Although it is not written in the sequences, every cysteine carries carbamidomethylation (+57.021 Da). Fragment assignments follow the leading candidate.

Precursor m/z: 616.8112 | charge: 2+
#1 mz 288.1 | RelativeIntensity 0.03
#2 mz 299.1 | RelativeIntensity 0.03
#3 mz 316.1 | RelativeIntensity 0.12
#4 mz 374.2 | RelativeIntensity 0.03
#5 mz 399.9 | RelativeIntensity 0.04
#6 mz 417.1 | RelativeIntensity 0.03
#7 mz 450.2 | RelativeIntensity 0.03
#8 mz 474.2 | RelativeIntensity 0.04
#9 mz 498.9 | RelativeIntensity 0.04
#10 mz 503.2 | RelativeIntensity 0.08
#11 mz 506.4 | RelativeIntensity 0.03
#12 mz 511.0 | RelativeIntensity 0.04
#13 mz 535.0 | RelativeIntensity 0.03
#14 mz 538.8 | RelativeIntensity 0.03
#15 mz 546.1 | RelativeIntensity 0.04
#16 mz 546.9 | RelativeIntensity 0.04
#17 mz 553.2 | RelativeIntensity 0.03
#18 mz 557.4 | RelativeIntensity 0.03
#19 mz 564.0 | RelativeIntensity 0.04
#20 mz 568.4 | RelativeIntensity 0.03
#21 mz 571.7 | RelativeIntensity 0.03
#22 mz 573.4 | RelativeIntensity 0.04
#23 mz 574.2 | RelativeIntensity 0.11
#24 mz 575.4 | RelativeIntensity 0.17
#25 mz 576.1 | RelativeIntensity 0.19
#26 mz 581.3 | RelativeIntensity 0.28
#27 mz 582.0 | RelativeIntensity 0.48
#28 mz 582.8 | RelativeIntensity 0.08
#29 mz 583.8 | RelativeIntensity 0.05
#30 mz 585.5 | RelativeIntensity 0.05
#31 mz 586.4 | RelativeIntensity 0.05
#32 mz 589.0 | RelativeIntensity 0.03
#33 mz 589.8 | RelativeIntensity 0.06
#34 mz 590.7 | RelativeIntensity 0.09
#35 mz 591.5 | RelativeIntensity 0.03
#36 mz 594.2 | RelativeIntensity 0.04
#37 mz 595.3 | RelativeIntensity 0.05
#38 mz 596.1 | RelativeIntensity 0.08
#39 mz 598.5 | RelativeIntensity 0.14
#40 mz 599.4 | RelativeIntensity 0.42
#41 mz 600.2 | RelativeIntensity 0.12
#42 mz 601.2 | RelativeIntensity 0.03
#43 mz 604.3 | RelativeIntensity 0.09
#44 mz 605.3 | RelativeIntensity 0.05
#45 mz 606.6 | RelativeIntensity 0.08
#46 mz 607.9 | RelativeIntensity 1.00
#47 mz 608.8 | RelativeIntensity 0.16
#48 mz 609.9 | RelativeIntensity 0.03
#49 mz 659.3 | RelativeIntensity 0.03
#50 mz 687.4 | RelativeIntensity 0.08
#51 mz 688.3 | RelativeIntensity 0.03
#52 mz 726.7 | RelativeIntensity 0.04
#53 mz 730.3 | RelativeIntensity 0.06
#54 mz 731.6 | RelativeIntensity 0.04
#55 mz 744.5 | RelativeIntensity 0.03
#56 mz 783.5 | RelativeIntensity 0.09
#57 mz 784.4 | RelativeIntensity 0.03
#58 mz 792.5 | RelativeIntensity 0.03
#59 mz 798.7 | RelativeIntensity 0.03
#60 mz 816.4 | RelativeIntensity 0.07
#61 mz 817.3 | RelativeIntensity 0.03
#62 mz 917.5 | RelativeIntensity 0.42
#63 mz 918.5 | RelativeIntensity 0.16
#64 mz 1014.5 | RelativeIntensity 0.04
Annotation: 288.1 is a2; 316.1 is b2; 374.2 is y3; 417.1 is b3; 503.2 is y4; 546.1 is b4; 574.2 is y5; 607.9 is prec-H2O++; 659.3 is b5; 687.4 is y6; 688.3 is y6 isotope; 730.3 is b6; 816.4 is y7; 817.3 is y7 isotope; 917.5 is y8; 918.5 is y8 isotope
Putative peptide: WETEIAENLK
ID confidence: confident
Modified residues: none; Formula: C55H85N13O19; Error: -0.5 ppm; Share of listed intensity explained: 39%

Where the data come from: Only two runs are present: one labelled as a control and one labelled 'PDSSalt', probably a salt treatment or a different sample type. The digest was prepared with trypsin. Spectra were acquired by CID fragmentation. Fragment tolerance: 0.5 m/z.